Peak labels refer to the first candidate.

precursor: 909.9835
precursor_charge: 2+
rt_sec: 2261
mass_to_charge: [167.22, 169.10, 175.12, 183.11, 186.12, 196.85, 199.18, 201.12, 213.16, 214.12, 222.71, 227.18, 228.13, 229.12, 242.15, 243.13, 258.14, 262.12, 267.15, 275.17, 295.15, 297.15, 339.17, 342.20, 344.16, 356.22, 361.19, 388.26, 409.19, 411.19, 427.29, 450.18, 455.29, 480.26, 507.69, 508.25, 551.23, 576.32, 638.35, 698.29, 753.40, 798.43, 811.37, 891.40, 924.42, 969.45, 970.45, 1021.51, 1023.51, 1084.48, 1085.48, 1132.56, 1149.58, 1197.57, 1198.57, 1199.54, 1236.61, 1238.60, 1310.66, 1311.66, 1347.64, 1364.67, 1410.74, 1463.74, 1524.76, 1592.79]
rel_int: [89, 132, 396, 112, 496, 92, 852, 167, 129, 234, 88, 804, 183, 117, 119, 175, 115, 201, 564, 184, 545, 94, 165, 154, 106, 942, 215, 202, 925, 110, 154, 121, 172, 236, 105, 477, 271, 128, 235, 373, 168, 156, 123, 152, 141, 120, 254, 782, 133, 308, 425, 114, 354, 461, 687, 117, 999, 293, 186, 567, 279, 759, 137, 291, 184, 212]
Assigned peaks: 175.12 -> y1 +R | 450.18 -> y3 +C(+57.02)D | 551.23 -> y4 +T | 698.29 -> y5 +F | 1021.51 -> y8 +LPI | 1149.58 -> y9 +Q | 1236.61 -> y10 +S | 1364.67 -> y11 +Q | 1463.74 -> y12 +V | 1592.79 -> y13 +E | 227.18 -> b2 +LL | 356.22 -> b3 +E | 455.29 -> b4 +V | 798.43 -> b7 +QSQ | 891.40 -> y7-NH3 | 1132.56 -> y9-NH3 | 1347.64 -> y11-NH3 | 199.18 -> a2 | 427.29 -> a4 | 201.12 -> int EV-CO | 228.13 -> int VQ | 229.12 -> int EV | 242.15 -> int QL | 243.13 -> int LE | 342.20 -> int LEV | 344.16 -> int QSQ
Matches: {"LLEVQSQLPIFTC(+57.02)DR": 0.90}
Theoretical neutral mass: 1817.9346 Da
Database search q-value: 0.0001
Observed mass: 1817.952 Da
Likely also present: FFNVIIDTDDSYLQK (2+), giving 275.17 -> y2 | 295.15 -> b2 | 388.26 -> y3 | 409.19 -> b3 | 638.35 -> y5 | 1084.48 -> y9 | 1197.57 -> y10 | 1310.66 -> y11

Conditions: Sample conditions: organism: Plasmodium falciparum; strain: NF54; extract: streptavidin pull-down of biotinylated proteins; method: nanoLC-MS/MS Orbitrap Exploris 480 DDA positive mode. Protein cleavage by trypsin. The fragmentation method was HCD.